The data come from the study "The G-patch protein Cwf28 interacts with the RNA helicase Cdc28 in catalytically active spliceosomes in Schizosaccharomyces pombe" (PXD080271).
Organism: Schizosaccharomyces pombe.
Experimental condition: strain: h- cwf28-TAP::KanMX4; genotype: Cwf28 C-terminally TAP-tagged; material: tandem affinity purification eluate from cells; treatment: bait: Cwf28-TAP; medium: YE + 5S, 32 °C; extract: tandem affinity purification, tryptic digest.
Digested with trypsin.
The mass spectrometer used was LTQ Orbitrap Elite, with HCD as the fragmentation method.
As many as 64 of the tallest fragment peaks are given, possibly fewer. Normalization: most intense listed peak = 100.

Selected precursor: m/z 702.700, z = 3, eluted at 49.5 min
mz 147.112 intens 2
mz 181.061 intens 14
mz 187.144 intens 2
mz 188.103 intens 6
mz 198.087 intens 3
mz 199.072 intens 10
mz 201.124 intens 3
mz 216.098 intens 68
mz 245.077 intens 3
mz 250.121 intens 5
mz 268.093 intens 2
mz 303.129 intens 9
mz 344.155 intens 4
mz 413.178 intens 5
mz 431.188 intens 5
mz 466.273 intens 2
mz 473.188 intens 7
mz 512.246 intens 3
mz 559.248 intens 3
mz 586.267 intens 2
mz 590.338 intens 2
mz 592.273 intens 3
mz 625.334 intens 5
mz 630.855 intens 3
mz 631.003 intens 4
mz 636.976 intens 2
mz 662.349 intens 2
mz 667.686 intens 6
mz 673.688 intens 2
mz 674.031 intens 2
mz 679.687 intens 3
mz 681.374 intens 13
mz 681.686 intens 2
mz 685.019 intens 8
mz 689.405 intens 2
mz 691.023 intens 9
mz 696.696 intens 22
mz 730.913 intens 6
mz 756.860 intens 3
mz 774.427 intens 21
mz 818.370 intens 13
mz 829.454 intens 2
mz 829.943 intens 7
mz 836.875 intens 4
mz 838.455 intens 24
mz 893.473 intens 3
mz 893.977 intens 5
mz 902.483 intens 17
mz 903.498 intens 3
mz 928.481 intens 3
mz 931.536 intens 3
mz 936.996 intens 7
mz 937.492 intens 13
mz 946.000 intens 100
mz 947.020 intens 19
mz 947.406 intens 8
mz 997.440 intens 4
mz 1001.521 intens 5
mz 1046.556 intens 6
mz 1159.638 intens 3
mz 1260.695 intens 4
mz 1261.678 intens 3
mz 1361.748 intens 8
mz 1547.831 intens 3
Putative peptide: SQSQQSVTTIDNKVNLLCK - 0.99
Modified residues: none | Explained intensity: 75% | Cleavages seen: 15 of 18 | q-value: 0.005 | Species: Schizosaccharomyces pombe | Order not fixed by the main ion series: N12-K13, N15-L17
Assignments: y1 = 147.112; y2 = 250.121; y5 = 590.338; y6 = 689.405; y8 = 931.536; y8^2 = 466.273; y9 = 1046.556; y10 = 1159.638; y11 = 1260.695; y11^2 = 630.855; y12 = 1361.748; y12^2 = 681.374; y13^2 = 730.913; y14 = 1547.831; y14^2 = 774.427; y15^2 = 838.455; y16^2 = 902.483; y17^2 = 946.000; y17^3 = 631.003; y18^3 = 673.688; b2 = 216.098; b3 = 303.129; b4 = 431.188; b5 = 559.248; y15-H2O^2 = 829.454; y15-NH3^2 = 829.943; y16-H2O^2 = 893.473; y16-NH3^2 = 893.977; y17-H2O^2 = 936.996; y17-NH3^2 = 937.492; y18-NH3^2 = 1001.521; b2-H2O = 198.087; b2-NH3 = 199.072; b4-H2O = 413.178; a2 = 188.103; precursor-H2O^3 = 696.696; internal VT = 201.124; internal QSQ = 344.155